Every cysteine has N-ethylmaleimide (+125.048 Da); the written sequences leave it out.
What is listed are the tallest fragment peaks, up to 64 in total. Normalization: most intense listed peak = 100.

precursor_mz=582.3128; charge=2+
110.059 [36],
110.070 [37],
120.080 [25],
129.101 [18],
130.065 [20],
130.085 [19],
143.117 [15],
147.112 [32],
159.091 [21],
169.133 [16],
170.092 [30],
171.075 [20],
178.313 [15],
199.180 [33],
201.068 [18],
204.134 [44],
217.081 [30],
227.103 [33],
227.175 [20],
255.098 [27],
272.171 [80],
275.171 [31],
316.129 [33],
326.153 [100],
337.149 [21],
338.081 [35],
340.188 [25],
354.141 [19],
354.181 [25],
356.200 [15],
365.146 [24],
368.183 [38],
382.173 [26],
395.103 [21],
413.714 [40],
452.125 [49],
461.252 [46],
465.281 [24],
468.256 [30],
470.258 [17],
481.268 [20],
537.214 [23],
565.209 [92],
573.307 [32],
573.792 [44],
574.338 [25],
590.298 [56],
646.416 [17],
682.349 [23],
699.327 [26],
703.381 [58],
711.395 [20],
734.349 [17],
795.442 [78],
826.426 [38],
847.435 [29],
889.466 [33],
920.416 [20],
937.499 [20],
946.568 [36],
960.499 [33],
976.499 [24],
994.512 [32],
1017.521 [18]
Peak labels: {"147.11": "y_1", "204.13": "y_2", "275.17": "y_3", "461.25": "y_4", "574.34": "y_5", "711.40": "y_6", "356.20": "y_6^2", "826.43": "y_7", "413.71": "y_7^2", "470.26": "y_8^2", "590.30": "b_5", "703.38": "b_6", "889.47": "b_7", "960.50": "b_8", "1017.52": "b_9", "129.10": "y_1-H2O", "130.09": "y_1-NH3", "573.31": "parent-H2O^2", "110.07": "imm H", "159.09": "imm W"}
Candidates, best first:
1. [Glu->pyro-Glu]-ELIDHLWAGK | 60%
2. other | 40%
Observed mass: 1162.611 Da

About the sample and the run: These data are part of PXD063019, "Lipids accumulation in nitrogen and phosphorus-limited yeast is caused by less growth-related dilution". The study's record names Yarrowia lipolytica and Rhodotorula toruloides. Recorded for this sample: strain: IFO0880; material: cells; method: label-free data-dependent acquisition, Orbitrap Fusion Lumos. Peptides were generated by digestion with trypsin. Fragmentation type: HCD.